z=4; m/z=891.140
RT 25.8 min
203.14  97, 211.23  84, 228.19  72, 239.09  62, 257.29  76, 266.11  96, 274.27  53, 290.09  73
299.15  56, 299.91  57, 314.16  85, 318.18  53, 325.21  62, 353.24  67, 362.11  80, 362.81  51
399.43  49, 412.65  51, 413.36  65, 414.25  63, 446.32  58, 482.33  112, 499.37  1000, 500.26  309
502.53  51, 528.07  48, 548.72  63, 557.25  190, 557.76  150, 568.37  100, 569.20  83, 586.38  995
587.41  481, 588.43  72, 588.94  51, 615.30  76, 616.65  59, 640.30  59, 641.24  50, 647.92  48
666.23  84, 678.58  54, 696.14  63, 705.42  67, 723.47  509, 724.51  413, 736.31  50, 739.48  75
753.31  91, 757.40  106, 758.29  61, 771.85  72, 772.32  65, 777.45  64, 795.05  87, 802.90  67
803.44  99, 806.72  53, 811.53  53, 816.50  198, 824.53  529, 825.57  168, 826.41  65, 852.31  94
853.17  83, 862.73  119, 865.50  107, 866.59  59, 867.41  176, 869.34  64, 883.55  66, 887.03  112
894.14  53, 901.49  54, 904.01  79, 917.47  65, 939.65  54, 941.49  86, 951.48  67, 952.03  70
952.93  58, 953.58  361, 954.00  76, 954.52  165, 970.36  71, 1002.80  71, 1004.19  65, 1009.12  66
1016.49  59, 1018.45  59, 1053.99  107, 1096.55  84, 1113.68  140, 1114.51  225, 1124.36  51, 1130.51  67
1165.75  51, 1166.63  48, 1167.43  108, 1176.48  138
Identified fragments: none
Proposed sequence: not identified
Measured neutral mass: 3560.531 Da

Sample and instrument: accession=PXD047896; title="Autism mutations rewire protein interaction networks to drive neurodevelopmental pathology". Derived from Homo sapiens. Recorded for this sample: method: Orbitrap Fusion Lumos, label-free. Proteins were digested with trypsin. Fragmentation by HCD. The fragment scans are low resolution (about ±0.5 m/z).